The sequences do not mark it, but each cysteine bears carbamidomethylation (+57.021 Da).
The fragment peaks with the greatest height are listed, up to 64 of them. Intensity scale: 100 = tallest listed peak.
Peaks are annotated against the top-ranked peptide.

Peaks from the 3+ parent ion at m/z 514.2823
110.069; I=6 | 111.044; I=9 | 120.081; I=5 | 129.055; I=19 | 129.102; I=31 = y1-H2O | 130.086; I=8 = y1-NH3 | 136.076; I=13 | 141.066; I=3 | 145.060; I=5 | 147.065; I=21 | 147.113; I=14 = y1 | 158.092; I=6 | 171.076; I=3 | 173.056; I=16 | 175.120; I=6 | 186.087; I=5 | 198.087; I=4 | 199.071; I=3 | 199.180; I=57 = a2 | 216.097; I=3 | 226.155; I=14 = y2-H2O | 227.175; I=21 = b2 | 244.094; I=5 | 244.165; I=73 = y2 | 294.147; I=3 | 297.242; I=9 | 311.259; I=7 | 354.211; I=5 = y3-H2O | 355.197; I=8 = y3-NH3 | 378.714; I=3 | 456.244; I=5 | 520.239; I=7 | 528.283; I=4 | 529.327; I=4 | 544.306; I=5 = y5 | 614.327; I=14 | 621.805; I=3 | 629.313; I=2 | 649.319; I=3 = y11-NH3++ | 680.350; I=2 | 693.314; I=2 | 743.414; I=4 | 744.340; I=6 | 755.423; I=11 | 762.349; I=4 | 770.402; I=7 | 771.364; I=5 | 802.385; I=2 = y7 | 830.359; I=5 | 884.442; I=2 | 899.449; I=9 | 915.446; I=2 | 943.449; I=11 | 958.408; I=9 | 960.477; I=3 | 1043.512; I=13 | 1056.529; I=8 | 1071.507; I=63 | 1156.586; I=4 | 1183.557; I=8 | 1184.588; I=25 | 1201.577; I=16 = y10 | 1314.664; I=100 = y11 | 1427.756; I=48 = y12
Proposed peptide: ILIQRDEETAQPK (confidence 99%)
Mods: none; Intensity explained: 50%; Bond coverage: 7 of 12; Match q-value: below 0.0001; Protein: uracil phosphoribosyltransferase (SMACR_07016, A0A8S8ZFL1); Taxon: Sordaria macrospora; Observed mass: 1539.825 Da; Residues the ladder does not order: Q4-D6, T9-Q11

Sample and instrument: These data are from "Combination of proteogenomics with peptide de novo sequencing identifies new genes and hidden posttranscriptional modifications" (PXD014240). The sample was prepared from Sordaria macrospora. Conditions of this sample: strain: R19027 (wild type); genotype: wild type; genome: PRJNA391581; material: mycelium; time: 7 days; medium: BMM liquid medium; method: trypsin digestion, pH 8. Protease used: trypsin.